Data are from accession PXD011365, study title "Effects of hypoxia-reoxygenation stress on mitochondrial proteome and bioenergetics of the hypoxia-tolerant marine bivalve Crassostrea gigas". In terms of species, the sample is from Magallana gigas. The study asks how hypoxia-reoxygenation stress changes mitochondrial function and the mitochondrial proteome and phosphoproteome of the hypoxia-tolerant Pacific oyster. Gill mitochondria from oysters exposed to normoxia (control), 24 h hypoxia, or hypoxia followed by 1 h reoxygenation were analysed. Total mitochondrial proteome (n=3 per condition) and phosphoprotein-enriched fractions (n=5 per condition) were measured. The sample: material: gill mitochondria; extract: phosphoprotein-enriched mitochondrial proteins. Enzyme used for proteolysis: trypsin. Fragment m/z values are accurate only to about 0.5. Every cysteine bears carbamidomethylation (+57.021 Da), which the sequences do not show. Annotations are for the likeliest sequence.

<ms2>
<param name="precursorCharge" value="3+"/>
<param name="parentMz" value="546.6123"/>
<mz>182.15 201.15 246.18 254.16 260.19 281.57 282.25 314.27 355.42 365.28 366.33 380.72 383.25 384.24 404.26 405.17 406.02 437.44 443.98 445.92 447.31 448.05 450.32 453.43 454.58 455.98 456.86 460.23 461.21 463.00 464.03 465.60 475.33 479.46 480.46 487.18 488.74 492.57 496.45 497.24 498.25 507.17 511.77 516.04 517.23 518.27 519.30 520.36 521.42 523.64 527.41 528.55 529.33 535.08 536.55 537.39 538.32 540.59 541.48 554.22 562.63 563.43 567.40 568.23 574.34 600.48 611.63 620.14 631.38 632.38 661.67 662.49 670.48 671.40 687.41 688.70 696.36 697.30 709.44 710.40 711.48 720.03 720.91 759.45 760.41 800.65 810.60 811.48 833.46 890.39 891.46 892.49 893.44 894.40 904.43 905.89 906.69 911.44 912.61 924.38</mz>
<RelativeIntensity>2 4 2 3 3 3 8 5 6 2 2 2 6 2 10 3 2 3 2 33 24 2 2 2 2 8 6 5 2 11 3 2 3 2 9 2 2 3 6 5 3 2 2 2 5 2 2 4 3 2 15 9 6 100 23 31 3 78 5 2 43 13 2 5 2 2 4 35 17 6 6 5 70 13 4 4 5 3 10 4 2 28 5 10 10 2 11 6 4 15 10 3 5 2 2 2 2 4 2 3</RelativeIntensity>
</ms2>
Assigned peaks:
* 404.26 = y3
* 405.17 = y3+i
* 447.31 = y12(3+)
* 463.00 = y8(2+)
* 475.33 = y4
* 480.46 = y13(3+)
* 527.41 = y9(2+)
* 540.59 = prec-18(3+)
* 562.63 = y5 or y10(2+)
* 620.14 = y11(2+)
* 670.48 = y12(2+)
* 709.44 = y6
* 710.40 = y6+i
* 720.03 = y13(2+)
* 810.60 = y7
* 811.48 = y7+i
Peptide matches: {"QAVTNAENTFSATKR": 0.99}
PTMs: none
Formula: C68H112N22O25
Precursor error: -1.1 ppm
Share of listed intensity explained: 41%
Bond coverage: 9 of 14
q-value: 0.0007
Order not fixed by the main ion series: Q1-A2, N5-A6, F10-S11, T13-R15